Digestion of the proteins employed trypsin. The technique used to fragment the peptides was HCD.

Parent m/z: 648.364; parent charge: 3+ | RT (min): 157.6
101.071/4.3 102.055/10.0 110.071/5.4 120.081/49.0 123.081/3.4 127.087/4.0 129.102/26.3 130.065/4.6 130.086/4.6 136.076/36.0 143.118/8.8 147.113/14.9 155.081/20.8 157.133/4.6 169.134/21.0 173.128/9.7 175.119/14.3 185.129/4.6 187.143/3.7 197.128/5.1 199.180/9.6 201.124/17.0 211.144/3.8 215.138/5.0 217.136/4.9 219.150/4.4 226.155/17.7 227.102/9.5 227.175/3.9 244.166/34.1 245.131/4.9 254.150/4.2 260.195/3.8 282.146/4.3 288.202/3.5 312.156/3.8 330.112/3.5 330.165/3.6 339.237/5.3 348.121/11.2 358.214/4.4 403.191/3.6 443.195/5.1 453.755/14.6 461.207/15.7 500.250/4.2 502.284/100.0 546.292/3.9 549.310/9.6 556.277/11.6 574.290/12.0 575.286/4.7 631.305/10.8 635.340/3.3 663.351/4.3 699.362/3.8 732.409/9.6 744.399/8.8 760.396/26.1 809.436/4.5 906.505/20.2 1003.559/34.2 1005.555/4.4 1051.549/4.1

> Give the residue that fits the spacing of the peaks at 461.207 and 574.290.
With a residue mass of 113.084, leucine or isoleucine (L/I) matches the gap of 113.083.

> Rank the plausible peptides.
ISEMLLGPVPPSFAFLPK
Conf.: 99%

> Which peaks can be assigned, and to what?
immonium E: 102.06
immonium F: 120.08
int(GP-CO): 127.09
y1-H2O: 129.10
y1-NH3: 130.09
y1: 147.11
int(GP): 155.08
int(PV-CO): 169.13
a2: 173.13
int(PV): 197.13
int(LL-CO): 199.18
b2: 201.12
int(LP): 211.14
int(ML-CO): 217.14
y2-H2O: 226.16
int(LL): 227.18
y2: 244.17
int(ML): 245.13
int(GPV): 254.15
int(PPS): 282.15
b3-H2O: 312.16
int(SEM-H2O): 330.11
b3: 330.17
y3-H2O: 339.24
int(SEM): 348.12
int(MLL): 358.21
b4-H2O: 443.20
y8++: 453.76
b4: 461.21
int(PPSFA): 500.25
y9++: 502.28
a5: 546.29
b5-H2O: 556.28
b5: 574.29
int(PSFAFL): 663.35
b7: 744.40
y8: 906.51
y9: 1003.56